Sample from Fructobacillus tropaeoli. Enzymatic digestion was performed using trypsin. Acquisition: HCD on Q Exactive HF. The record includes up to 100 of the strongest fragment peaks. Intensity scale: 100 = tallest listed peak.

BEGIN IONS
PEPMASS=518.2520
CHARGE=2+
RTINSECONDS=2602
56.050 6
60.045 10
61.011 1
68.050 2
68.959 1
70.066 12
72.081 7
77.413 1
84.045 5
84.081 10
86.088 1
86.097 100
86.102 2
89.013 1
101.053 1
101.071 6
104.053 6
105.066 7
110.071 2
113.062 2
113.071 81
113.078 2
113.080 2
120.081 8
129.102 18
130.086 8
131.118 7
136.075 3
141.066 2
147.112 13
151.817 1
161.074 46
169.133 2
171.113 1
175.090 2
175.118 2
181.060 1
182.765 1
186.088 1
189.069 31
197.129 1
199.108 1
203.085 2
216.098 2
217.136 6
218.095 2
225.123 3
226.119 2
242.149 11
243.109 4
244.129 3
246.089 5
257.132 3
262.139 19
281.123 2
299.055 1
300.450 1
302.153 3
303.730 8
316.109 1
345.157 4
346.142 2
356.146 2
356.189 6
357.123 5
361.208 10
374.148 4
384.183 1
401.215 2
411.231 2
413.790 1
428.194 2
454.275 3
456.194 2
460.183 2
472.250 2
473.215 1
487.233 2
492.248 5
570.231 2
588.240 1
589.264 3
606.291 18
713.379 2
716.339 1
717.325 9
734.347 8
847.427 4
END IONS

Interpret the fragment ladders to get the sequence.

Precursor neutral mass is 1034.489 Da (m/z 518.2520, charge state 2+).

y series read C-terminus first; origin at water plus a proton (19.018):
y1 147.112: +128.094 = K
y2 262.139: +115.027 = D
y3 361.208: +99.069 = V
y4 492.248: +131.040 = M
y5 606.291: +114.043 = N
y6 734.347: +128.056 = Q
y7 847.427: +113.080 = L/I
Remaining mass between the last y ion and MH+: 188.07 = a gap consistent with G + M, or S + T

Stepping through the b ions from the N-terminus, beginning from a proton (1.007):
b2 189.069: +188.062 = a gap consistent with G + M, or S + T
b3 302.153: +113.084 = L/I

That gives (188.062 Da)LQNMVDK; these steps do not settle the rest. I and L are not distinguished.

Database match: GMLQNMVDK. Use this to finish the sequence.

Gap 188.062 -> GM (188.062)
The peptide's calculated mass is 1034.489 Da.

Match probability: 0.99
Assigned peaks:
immonium L/I 86.097
a2 161.074
b2 189.069
y2 262.139
y1-H2O 129.102
y5 606.291
y1 147.112
int LQ 242.149
immonium K-NH3 84.081
y3 361.208
y6-NH3 717.325
y1-NH3 130.086
y6 734.347
immonium V 72.081
int LQN 356.189
immonium Q 101.071
immonium M 104.053
int NM 246.089
y4 492.248
immonium Q-NH3 84.045
int NMV 345.157
y7 847.427
int QNM 374.148
int QN 243.109
b3 302.153
y5-NH3 589.264
y2-H2O 244.129
int NM-CO 218.095
int MLQN 487.233
int MVD 346.142
int NMVD 460.183
int QNMV 473.215
y6-H2O 716.339